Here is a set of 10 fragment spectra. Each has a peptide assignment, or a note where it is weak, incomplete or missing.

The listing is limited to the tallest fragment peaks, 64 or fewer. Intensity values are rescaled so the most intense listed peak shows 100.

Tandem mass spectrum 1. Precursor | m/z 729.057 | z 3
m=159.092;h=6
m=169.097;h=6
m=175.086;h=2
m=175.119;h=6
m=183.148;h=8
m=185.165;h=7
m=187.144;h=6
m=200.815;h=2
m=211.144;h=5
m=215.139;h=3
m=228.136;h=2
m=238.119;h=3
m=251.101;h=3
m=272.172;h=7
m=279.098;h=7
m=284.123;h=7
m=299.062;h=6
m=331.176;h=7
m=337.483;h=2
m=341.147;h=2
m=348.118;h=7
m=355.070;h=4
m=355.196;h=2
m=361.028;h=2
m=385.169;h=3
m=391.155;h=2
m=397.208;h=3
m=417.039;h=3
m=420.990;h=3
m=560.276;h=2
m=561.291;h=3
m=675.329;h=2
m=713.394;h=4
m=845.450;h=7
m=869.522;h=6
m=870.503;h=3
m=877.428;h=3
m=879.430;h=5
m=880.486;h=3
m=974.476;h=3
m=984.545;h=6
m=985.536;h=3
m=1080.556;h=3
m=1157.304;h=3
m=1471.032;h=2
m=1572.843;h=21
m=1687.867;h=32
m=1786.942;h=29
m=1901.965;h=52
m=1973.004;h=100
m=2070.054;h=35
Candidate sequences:
- LPADVDFSRPTDTAQLLAPR selected as M+2 (very high, 99%)
Protein's organism: Pseudomonas aeruginosa; Neutral mass: 2184.149 Da (M+2 peak)
Interpreted peaks: {"y1": 175.119, "y2": 272.172, "y8": 869.522, "y9": 984.545, "y13^2+": 713.394, "y14": 1572.843, "y15": 1687.867, "y16": 1786.942, "y17": 1901.965, "y18": 1973.004, "y19": 2070.054, "b2": 211.144, "b4": 397.208, "b10-18": 1080.556, "a2": 183.148, "internal PA": 169.097, "internal PAD": 284.123}

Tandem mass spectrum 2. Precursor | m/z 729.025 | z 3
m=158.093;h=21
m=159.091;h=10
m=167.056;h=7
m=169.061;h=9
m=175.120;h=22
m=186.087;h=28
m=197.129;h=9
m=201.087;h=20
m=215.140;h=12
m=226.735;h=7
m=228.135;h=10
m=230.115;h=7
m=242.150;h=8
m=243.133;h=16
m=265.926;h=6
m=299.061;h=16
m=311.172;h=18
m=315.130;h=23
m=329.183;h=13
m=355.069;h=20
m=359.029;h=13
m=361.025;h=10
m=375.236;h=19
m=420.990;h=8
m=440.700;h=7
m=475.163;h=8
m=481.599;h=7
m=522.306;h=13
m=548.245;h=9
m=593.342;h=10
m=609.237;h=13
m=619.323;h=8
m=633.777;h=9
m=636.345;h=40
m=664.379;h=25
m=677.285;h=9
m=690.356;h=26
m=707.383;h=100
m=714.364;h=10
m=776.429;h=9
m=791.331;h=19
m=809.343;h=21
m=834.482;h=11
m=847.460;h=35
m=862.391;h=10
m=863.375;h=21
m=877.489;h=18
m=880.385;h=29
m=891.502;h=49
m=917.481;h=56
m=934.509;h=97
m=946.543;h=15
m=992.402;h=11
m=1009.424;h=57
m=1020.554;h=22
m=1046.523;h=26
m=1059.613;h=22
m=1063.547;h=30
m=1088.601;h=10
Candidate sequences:
- NAEFM[Oxidation]SLAEIEGGIANFGK[Carbamyl]K (high, 90%)
Protein's organism: Pseudomonas aeruginosa; Neutral mass: 2184.053 Da
Interpreted peaks: {"y3": 375.236, "y4": 522.306, "y5": 636.345, "y6": 707.383, "y8": 877.489, "y9": 934.509, "y10": 1063.547, "b2": 186.087, "b3": 315.130, "b5": 609.237, "b7": 809.343, "b8": 880.385, "b9": 1009.424, "y5-17": 619.323, "y6-17": 690.356, "y9-17": 917.481, "y10-17": 1046.523, "b2-17": 169.061, "b7-18": 791.331, "b8-18": 862.391, "b8-17": 863.375, "b9-17": 992.402, "a2": 158.093, "internal AE": 201.087, "internal EI-28": 215.140, "internal GGI": 228.135, "internal GIA": 242.150, "internal EI": 243.133}

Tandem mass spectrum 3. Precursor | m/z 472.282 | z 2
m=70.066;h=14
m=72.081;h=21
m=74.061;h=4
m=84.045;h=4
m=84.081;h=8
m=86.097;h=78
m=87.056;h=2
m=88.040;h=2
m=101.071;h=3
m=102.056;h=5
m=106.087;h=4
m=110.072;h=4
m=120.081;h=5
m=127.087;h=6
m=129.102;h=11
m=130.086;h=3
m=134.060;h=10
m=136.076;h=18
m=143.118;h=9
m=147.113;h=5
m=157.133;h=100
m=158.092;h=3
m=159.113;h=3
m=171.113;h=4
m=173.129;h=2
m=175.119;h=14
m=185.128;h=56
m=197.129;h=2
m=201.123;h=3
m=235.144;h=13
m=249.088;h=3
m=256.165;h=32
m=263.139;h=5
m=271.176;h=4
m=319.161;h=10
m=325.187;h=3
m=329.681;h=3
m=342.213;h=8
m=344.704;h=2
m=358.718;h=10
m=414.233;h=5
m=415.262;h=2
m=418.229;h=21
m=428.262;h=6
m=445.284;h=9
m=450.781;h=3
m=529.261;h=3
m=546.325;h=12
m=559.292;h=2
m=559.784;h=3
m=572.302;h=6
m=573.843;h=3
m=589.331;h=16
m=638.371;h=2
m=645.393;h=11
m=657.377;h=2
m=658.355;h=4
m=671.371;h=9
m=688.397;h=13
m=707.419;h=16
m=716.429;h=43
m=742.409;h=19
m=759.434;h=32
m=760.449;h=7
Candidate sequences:
- ALAVK[Carbamyl]VGDK (high, 90%)
Protein's organism: Pseudomonas aeruginosa; Neutral mass: 942.549 Da
Interpreted peaks: {"y1": 147.113, "y3": 319.161, "y4": 418.229, "y5": 589.331, "y6": 688.397, "y6^2+": 344.704, "y7": 759.434, "b2": 185.128, "b3": 256.165, "y1-18": 129.102, "y1-17": 130.086, "y5-17": 572.302, "y6-17": 671.371, "y7-17": 742.409, "a2": 157.133, "internal AV-28": 143.118, "internal AV": 171.113, "internal VK[Carbamyl]": 271.176, "internal AVK[Carbamyl]": 342.213, "imm(V)": 72.081, "imm(K-17)": 84.081, "imm(L/I)": 86.097, "imm(D)": 88.040}

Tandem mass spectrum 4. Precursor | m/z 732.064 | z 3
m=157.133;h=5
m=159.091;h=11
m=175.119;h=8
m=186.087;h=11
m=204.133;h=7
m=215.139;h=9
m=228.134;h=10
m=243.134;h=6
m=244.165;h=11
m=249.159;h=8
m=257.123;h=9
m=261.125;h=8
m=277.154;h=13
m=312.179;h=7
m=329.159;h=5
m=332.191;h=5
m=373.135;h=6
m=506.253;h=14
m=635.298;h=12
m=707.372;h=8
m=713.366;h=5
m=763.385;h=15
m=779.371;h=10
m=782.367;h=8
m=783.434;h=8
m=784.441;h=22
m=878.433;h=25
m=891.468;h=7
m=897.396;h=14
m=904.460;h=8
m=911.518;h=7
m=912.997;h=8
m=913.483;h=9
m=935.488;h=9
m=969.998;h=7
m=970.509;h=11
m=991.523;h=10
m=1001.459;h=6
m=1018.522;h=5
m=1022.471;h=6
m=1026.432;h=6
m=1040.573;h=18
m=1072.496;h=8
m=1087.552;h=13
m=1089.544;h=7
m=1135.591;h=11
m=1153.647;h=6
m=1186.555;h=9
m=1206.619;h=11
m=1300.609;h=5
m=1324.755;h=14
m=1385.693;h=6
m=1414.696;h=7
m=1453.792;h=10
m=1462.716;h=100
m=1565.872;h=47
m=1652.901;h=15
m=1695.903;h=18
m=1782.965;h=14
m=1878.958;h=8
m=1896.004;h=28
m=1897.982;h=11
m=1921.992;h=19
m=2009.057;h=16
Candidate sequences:
- AALNEELEK[Carbamyl]IEKPAGISNPK (high, 90%)
Neutral mass: 2193.170 Da
Interpreted peaks: {"y2": 244.165, "y8": 783.434, "y9": 911.518, "y10": 1040.573, "y11": 1153.647, "y12": 1324.755, "y13": 1453.792, "y15": 1695.903, "y16^2+": 912.997, "y17^2+": 969.998, "y16-17^2+": 904.460, "y17-17": 1921.992}

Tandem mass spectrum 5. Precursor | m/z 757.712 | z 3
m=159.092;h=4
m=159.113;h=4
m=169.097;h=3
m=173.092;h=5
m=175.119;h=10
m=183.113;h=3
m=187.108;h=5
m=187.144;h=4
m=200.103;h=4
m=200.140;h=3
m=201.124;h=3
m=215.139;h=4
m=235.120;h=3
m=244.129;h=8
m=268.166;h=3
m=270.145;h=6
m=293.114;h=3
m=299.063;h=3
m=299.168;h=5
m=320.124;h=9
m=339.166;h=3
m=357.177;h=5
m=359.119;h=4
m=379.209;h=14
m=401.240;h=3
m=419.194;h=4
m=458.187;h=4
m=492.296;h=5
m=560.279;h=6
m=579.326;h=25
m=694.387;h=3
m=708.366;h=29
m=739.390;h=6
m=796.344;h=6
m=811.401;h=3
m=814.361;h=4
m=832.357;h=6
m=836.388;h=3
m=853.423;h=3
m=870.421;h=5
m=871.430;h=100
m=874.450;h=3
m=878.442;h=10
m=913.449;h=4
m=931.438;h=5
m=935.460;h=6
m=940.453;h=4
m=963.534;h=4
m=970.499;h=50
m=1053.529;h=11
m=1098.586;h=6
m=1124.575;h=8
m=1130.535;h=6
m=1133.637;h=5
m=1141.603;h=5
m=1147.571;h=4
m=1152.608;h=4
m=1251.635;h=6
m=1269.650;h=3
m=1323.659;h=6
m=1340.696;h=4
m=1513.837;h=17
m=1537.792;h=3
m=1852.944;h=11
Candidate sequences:
- DGFVLSDGSGALVLEELEH[Carbamidomethyl]AR (very low, 20%)
- DGFVLSDGSGALVLEE[Carbamidomethyl]LEHAR (very low, 10%)
- DGFVLSDGSGALVLEELE[Carbamidomethyl]HAR (very low, 10%)
- other (low, 60%)
The peaks do not settle the modification site.
Neutral mass: 2270.114 Da
Interpreted peaks for the leading candidate: {"y1": 175.119, "y6": 811.401, "y7": 940.453, "y8": 1053.529, "y9": 1152.608, "y14": 1537.792, "y16^2+": 870.421, "y17": 1852.944, "b3": 320.124, "b4": 419.194}

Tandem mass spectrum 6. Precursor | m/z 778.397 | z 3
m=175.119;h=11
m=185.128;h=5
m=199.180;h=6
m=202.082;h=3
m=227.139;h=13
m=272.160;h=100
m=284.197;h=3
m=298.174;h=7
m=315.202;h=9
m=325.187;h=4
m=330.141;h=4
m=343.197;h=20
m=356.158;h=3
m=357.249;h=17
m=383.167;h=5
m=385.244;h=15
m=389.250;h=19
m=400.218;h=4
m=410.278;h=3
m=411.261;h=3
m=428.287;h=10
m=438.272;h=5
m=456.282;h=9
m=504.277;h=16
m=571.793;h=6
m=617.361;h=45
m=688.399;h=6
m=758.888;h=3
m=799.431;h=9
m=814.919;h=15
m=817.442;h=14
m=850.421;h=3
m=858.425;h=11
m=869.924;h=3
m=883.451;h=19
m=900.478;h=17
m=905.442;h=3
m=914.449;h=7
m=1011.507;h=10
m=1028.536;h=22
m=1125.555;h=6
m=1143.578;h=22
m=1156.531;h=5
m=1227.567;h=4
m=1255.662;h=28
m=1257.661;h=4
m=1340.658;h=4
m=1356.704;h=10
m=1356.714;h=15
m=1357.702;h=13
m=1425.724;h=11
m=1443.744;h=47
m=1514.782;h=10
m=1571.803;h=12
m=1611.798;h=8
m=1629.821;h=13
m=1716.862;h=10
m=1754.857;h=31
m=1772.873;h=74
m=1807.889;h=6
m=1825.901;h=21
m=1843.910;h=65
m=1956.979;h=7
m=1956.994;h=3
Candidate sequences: unknown
Neutral mass: 2332.169 Da

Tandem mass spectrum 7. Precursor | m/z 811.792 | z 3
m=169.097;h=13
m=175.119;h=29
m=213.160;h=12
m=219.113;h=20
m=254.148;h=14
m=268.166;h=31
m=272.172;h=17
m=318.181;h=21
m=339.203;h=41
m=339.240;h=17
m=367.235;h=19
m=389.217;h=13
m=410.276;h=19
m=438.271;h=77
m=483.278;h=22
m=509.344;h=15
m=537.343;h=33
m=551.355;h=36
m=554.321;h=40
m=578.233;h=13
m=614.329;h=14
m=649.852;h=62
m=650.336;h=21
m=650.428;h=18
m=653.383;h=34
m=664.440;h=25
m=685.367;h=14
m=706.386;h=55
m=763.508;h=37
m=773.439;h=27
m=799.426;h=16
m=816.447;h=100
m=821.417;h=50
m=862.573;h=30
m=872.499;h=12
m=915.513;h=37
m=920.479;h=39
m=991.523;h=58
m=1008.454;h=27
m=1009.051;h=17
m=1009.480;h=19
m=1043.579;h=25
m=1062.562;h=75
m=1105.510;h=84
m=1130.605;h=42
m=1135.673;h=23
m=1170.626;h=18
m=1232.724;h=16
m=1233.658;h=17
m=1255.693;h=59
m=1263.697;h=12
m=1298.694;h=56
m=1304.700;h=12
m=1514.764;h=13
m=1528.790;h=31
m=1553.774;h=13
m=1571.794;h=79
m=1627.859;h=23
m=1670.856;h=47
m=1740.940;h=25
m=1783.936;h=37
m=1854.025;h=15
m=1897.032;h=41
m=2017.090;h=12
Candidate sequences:
- VPGLAVILVGTDPASQVYVAHK[Carbamyl]R (high, 90%)
Protein's organism: Pseudomonas aeruginosa; Neutral mass: 2432.354 Da
Interpreted peaks: {"y1": 175.119, "y3": 483.278, "y4": 554.321, "y5": 653.383, "y6": 816.447, "y7": 915.513, "y8": 1043.579, "y9": 1130.605, "y11": 1298.694, "y11^2+": 649.852, "y13": 1514.764, "y14": 1571.794, "y15": 1670.856, "y16": 1783.936, "y17": 1897.032, "b3": 254.148, "b4": 367.235, "b5": 438.271, "b6": 537.343, "b7": 650.428, "b8": 763.508, "b9": 862.573, "b12": 1135.673, "b13": 1232.724, "y6-17": 799.426, "y14-18": 1553.774, "a4": 339.240, "a5": 410.276, "a6": 509.344, "internal PA": 169.097, "internal VI": 213.160, "internal PGL": 268.166, "internal PGLA": 339.203, "internal PGLAVI": 551.355}

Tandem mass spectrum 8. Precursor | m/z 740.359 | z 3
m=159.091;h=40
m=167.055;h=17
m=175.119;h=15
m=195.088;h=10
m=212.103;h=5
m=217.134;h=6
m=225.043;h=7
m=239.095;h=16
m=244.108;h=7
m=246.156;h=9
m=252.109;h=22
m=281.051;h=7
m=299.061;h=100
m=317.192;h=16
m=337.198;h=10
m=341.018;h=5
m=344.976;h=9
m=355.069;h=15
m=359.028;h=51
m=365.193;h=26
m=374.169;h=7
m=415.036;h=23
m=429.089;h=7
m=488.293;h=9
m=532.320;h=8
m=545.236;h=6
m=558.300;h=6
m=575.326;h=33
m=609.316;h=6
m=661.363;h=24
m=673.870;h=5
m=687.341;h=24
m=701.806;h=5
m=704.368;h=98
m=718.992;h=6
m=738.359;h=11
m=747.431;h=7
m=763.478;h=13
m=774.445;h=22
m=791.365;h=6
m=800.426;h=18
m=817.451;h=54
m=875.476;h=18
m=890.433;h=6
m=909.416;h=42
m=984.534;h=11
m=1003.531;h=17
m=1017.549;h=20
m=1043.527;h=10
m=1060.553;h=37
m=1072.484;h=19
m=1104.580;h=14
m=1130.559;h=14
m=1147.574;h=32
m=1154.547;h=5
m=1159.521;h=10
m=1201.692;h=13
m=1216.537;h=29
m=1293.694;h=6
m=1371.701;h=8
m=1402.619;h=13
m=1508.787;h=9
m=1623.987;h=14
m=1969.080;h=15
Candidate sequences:
- GHGIPFEGNYSGWLESK[Carbamyl]AAR (high, 90%)
Protein's organism: Pseudomonas aeruginosa; Neutral mass: 2218.055 Da
Interpreted peaks: {"y1": 175.119, "y2": 246.156, "y3": 317.192, "y4": 488.293, "y5": 575.326, "y6": 704.368, "y7": 817.451, "y8": 1003.531, "y9": 1060.553, "y10": 1147.574, "b2": 195.088, "b3": 252.109, "b4": 365.193, "b6": 609.316, "b7": 738.359, "b9": 909.416, "b10": 1072.484, "b11": 1159.521, "b12": 1216.537, "b13": 1402.619, "b13^2+": 701.806, "y5-17": 558.300, "y6-17": 687.341, "y7-17": 800.426, "y9-17": 1043.527, "y10-17": 1130.559, "a4": 337.198, "internal GW": 244.108, "internal PFE": 374.169, "internal PFEGN": 545.236, "imm(W)": 159.091}

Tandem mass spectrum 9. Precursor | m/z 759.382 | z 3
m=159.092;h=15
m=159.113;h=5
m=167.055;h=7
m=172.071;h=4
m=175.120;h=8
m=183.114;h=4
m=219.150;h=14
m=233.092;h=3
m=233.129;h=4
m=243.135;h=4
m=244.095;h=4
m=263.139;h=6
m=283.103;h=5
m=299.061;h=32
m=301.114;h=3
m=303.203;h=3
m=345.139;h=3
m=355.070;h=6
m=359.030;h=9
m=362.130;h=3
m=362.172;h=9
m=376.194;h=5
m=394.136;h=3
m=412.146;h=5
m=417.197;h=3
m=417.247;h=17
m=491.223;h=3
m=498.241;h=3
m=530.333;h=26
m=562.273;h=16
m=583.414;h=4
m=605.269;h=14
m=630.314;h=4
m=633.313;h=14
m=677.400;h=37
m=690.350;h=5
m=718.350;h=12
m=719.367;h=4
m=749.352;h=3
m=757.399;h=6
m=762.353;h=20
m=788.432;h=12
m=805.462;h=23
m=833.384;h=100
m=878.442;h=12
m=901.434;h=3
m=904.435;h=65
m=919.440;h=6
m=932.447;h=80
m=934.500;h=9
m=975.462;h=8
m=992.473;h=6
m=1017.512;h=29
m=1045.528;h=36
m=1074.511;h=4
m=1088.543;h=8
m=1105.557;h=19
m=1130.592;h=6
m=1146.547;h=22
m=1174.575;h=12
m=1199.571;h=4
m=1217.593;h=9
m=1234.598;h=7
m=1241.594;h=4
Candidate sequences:
- FVDIENEQK[Carbamyl]LLAAEAWSNR (high, 85%)
- other (very low, 15%)
Neutral mass: 2275.124 Da
Interpreted peaks: {"y1": 175.120, "y3": 376.194, "y4": 562.273, "y5": 633.313, "y6": 762.353, "y7": 833.384, "y7^2+": 417.197, "y8": 904.435, "y9": 1017.512, "y10": 1130.592, "y15^2+": 901.434, "b3": 362.172, "b6": 718.350, "b9": 1146.547, "b10^2+": 630.314, "b10-18": 1241.594, "a2": 219.150, "a6": 690.350, "internal IE": 243.135, "internal EN": 244.095, "imm(W)": 159.092}

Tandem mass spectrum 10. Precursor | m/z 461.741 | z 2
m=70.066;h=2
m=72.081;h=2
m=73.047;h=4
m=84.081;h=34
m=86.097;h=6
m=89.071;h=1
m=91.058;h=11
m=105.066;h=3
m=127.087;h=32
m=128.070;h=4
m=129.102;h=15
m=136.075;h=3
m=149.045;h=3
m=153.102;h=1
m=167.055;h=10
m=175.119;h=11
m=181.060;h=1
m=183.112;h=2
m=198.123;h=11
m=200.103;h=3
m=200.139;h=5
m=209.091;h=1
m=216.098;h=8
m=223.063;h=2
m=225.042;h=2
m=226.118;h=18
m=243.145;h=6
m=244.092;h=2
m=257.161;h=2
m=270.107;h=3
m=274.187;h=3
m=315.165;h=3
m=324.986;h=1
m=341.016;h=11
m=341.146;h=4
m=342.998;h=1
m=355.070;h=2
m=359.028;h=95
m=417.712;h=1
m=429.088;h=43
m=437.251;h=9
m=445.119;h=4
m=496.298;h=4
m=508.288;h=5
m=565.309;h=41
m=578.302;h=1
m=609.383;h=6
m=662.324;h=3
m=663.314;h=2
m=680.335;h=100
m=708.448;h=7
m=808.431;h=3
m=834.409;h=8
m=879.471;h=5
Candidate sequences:
- AK[Carbamyl]DGAYVR (moderate, 80%)
- [Carbamyl]-AKDGAYVR (very low, 5%)
The peaks do not settle the modification site.
Protein's organism: Pseudomonas aeruginosa; Neutral mass: 921.467 Da
Interpreted peaks for the leading candidate: {"y1": 175.119, "y2": 274.187, "y3": 437.251, "y4": 508.288, "y5": 565.309, "y6": 680.335, "b2": 243.145, "y2-17": 257.161, "y6-18": 662.324, "y6-17": 663.314, "y7-17": 834.409, "y7-17^2+": 417.712, "b2-17": 226.118, "b3-17": 341.146, "internal DGA": 244.092, "imm(V)": 72.081, "imm(Y)": 136.075}

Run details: Species sampled: Pseudomonas aeruginosa BWHPSA046. Cleavage enzyme: trypsin. The peptides were measured on Q Exactive Plus. Peaks come from MaxQuant's processed lists, in which most multiply charged fragments are given as 1+.